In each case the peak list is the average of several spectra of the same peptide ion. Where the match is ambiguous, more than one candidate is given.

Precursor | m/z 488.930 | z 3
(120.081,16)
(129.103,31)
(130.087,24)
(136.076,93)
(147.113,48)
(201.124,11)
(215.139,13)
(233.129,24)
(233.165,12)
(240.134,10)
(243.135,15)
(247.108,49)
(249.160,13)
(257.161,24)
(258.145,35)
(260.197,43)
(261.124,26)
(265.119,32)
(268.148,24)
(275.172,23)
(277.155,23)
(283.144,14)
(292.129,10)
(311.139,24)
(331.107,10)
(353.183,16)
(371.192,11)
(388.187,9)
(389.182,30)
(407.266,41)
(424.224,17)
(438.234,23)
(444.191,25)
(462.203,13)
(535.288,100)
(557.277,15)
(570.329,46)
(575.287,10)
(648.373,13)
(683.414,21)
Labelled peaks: y1 = 147.113, y2 = 275.172, y3 = 438.234, y4 = 535.288, y4²⁺ = 268.148, y5 = 648.373, b2 = 201.124, b4 = 462.203, b5 = 575.287, y1-H2O = 129.103, y1-NH3 = 130.087, y2-H2O = 257.161, y2-NH3 = 258.145, b4-H2O = 444.191, b5-H2O = 557.277, int. TI = 215.139, int. PY-CO = 233.129, int. LE = 243.135, int. PY = 261.124, int. YQ = 292.129, int. PYQ = 389.182, imm(Y) = 136.076
Peptide candidates: {"LSC[+57.0215]TILEIPYQK": "secure, 99%"}
Modifications: carbamidomethylation on C3
Formula: C66H109N15O20S
Theoretical neutral mass: 1463.7694 Da
Matched intensity: 61%
Backbone bonds with an ion: 8 of 11
Protein match: Serpin A12 (SERPINA12, Q8IW75)
Organism: Homo sapiens
Order taken from the database: L1-S2, C3-T4, L6-E7

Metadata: Organism(s): Homo sapiens. Fragmentation was carried out by HCD.